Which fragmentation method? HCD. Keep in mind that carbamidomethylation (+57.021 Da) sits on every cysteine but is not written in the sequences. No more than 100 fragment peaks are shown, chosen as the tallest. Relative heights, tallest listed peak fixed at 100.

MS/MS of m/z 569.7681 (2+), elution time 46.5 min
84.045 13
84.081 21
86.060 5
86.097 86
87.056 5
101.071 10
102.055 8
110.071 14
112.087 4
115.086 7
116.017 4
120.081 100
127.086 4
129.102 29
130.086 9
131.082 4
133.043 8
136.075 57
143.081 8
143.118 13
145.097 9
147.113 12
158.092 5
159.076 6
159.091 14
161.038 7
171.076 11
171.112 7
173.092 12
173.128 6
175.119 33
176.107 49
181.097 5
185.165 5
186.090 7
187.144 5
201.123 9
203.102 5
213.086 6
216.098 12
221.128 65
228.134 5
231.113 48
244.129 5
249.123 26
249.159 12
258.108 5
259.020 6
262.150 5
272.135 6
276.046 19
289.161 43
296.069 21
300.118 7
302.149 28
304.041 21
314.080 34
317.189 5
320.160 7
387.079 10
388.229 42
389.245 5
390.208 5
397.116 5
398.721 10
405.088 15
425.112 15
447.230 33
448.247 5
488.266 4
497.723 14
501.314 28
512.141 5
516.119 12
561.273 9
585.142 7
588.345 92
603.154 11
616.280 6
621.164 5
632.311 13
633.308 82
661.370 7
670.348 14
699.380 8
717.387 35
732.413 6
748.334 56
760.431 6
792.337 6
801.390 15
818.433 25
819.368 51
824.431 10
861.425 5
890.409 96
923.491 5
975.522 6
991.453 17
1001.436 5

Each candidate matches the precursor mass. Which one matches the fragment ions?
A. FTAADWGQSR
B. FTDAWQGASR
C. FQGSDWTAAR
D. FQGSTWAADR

Answer: A

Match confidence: 0.99
Assignments: 84.045 = Imm-Q-NH3, 101.071 = Imm-Q, 112.087 = Imm-R-NH3, 120.081 = Imm-F, 158.092 = y1-NH3, 159.091 = Imm-W, 175.119 = y1, 221.128 = a2, 231.113 = b2-H2O, 244.129 = internal TAA, 249.123 = b2, 258.108 = internal AAD, 262.150 = y2, 302.149 = b3-H2O, 320.160 = b3, 390.208 = y3, 447.230 = y4, 616.280 = y5-NH3, 633.308 = y5, 748.334 = y6, 819.368 = y7, 890.409 = y8, 991.453 = y9